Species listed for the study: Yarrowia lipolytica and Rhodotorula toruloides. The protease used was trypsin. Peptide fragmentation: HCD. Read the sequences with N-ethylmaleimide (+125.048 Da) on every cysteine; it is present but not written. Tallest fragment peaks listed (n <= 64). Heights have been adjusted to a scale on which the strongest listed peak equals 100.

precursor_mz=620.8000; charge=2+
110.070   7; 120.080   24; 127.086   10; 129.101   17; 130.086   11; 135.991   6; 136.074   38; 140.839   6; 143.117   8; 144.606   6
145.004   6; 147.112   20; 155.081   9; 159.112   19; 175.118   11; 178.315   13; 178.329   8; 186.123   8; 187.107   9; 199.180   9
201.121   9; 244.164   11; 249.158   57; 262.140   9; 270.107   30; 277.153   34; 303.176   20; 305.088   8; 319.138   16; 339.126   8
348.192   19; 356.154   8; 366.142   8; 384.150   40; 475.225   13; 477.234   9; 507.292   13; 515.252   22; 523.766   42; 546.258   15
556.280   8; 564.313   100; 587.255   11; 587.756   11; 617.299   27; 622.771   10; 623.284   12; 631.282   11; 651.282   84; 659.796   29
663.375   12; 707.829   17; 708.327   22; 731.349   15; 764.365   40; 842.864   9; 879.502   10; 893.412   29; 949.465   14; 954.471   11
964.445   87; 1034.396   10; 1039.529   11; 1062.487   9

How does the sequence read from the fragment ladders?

In neutral form, the 2+ precursor at m/z 620.8000 has a mass of 1239.585 Da.

Stepping through the y ions from the C-terminus, beginning from water plus a proton (19.018):
y1 175.118: +156.100 = R
y2 303.176: +128.058 = Q
y4 475.225: +172.049 = a gap consistent with D + G
y5 546.258: +71.033 = A
y6 617.299: +71.041 = A
y7 764.365: +147.066 = F
y8 893.412: +129.047 = E
y9 964.445: +71.033 = A
What remains between the final y ion and the whole peptide (MH+)? 276.15 = a gap consistent with L/I + Y

b ions read from the N-terminal end; the starting point is a proton (1.007):
b2 277.153: +276.146 = a gap consistent with L/I + Y
b3 348.192: +71.039 = A
b4 477.234: +129.042 = E

What the steps support is [276.146]AEFAA[172.049]QR; they leave the rest open.

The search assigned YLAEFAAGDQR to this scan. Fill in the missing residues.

YL accounts for the 276.146 gap (calc. 276.147).
GD accounts for the 172.049 gap (calc. 172.048).
Its calculated mass is 1239.588 Da, and the precursor gives 1239.585.

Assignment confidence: 0.99
Labelled peaks: 120.080 is imm(F), 136.074 is imm(Y), 175.118 is y1, 249.158 is a2, 277.153 is b2, 303.176 is y2, 348.192 is b3, 475.225 is y4, 477.234 is b4, 546.258 is y5, 617.299 is y6, 764.365 is y7, 893.412 is y8, 964.445 is y9